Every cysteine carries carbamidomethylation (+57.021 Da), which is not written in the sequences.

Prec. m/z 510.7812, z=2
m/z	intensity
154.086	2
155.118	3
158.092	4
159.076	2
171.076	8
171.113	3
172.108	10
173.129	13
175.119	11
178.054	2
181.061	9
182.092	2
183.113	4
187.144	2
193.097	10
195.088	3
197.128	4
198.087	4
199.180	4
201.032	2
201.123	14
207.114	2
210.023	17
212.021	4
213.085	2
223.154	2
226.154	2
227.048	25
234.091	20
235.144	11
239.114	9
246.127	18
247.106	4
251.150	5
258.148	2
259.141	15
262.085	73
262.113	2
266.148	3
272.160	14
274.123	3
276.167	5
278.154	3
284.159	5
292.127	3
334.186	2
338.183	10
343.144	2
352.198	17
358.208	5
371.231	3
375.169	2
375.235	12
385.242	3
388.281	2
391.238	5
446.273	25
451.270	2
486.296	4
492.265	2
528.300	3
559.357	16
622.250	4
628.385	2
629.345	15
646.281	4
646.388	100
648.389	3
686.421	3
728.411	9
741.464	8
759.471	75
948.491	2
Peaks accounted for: y2+ at 276.167; y3+ at 375.235; y4+ at 446.273; y5+ at 559.357; y6+ at 646.388; y7+ at 759.471; b2+ at 262.085; b3+ at 375.169; y1-NH3+ at 172.108; y2-NH3+ at 259.141; y3-NH3+ at 358.208; y7-H2O+ at 741.464; y7-H2O++ at 371.231; a2+ at 234.091; internal AV at 171.113; internal IS-CO at 173.129; internal IS-H2O at 183.113; internal IS at 201.123; internal CI-CO at 246.127; internal SLA at 272.160; internal CI at 274.123; internal ISLA at 385.242
Top candidate: TCISLAVSR[Methyl]
Confidence in the match: leaning
Also possible: none

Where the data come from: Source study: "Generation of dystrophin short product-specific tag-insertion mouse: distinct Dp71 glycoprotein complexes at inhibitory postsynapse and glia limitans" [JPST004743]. The sample derives from Mus musculus. Protease used: trypsin. The mass spectrometer used was Q Exactive, with HCD as the fragmentation method.